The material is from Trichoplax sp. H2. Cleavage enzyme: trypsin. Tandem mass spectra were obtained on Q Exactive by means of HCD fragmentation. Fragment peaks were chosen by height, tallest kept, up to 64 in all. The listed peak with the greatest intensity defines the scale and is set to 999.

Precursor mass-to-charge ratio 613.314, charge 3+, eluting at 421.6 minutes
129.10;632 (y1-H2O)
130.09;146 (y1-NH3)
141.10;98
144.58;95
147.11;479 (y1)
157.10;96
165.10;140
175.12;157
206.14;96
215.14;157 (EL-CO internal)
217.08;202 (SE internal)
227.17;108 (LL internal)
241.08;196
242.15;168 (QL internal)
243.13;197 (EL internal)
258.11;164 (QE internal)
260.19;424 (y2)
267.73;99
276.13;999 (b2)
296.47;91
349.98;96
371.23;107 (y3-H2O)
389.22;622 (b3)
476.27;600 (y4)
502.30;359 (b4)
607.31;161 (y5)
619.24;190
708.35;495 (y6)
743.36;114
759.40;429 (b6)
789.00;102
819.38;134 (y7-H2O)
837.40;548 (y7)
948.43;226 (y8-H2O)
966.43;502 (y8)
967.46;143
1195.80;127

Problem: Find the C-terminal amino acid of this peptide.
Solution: Lysine, written K.

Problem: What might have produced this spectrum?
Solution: {"FQLLQELEETMSELK": 0.99}

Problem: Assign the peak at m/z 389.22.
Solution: m/z 389.22 is due to b3, that is, the first 3 residues (FQL), charge 1+.

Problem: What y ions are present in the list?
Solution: y1, y2, y4, y5, y6, y7 and y8.

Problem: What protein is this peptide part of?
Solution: Uncharacterized protein (TRIADDRAFT_57387, B3RZB0, Trichoplax adhaerens), residues 345 to 359.